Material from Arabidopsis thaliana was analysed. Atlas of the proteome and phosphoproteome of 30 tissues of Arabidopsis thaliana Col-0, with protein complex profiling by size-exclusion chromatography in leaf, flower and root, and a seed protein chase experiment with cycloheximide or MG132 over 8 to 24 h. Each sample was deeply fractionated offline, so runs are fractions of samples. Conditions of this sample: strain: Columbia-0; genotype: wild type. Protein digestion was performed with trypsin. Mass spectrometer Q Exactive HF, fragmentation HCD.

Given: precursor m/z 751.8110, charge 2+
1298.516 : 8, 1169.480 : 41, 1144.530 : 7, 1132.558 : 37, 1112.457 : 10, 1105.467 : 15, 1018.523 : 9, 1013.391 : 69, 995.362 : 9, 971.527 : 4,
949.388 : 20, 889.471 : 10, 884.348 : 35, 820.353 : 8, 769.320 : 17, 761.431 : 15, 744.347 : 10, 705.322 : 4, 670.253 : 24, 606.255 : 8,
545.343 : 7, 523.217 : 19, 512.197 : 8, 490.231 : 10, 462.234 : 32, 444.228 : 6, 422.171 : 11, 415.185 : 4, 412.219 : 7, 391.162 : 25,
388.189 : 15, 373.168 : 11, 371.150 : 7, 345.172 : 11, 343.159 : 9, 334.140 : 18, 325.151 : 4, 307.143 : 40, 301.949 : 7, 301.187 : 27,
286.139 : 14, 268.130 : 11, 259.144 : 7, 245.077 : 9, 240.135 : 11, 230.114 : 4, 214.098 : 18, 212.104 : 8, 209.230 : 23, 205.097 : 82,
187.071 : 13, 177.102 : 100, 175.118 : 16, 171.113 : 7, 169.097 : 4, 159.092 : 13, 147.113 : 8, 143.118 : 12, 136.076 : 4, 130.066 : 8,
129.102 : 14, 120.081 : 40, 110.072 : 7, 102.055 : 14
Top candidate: GFEGVEDVM(ox)TDC(cam)K
ID confidence: 99%
Elemental formula: C61H95N15O25S2
Bond coverage: 11 of 12
Precursor neutral mass: 1501.607 Da
Fragment annotation: y1 = 147.113 | y2 = 307.143 | y3 = 422.171 | y4 = 523.217 | y5 = 670.253 | y6 = 769.320 | y7 = 884.348 | y8 = 1013.391 | y9 = 1112.457 | y10 = 1169.480 | y11 = 1298.516 | b2 = 205.097 | b3 = 334.140 | b4 = 391.162 | b5 = 490.231 | y1-H2O = 129.102 | y5-CH4SO = 606.255 | y6-CH4SO = 705.322 | y7-CH4SO = 820.353 | y8-CH4SO = 949.388 | a2 = 177.102 | a5 = 462.234 | internal EG = 187.071 | internal ED = 245.077 | internal EGV-H2O = 268.130 | internal EGV = 286.139 | internal EGVE = 415.185 | E immonium = 102.055 | F immonium = 120.081